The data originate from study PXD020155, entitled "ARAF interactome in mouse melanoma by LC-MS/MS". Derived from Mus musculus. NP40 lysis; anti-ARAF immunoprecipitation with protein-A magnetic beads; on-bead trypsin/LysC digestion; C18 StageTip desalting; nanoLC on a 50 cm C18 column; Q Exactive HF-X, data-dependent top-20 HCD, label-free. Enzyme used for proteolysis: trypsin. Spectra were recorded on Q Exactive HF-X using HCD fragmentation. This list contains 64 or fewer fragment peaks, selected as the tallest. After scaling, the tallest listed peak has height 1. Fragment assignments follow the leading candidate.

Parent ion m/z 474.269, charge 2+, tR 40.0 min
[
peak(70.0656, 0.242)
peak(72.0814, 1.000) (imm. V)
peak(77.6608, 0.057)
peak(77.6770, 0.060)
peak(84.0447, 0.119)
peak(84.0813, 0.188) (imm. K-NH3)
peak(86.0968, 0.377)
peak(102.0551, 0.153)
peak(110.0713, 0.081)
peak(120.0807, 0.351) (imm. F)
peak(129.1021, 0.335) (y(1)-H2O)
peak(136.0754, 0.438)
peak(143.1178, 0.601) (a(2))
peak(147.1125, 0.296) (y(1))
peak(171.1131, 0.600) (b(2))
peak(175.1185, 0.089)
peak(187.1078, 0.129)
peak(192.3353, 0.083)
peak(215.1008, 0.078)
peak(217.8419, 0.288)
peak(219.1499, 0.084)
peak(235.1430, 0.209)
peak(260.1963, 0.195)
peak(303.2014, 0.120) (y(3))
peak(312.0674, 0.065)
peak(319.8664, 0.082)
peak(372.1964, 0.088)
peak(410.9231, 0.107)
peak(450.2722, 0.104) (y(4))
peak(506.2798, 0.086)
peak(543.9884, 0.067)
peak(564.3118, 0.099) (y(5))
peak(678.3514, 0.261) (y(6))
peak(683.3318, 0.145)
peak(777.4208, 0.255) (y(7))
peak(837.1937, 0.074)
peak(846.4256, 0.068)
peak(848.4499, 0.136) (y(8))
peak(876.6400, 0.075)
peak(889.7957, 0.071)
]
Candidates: {"VAVNNFGVK": "99%"}
PTMs: none
Molecular formula: C43H70N12O12
Calculated mass: 946.5236 Da
Explained intensity: 55%
Bond coverage: 7 of 8
Source protein: Unconventional myosin-X (Myo10, F8VQB6)
Location: 539-547
Order not fixed by the main ion series: G7-V8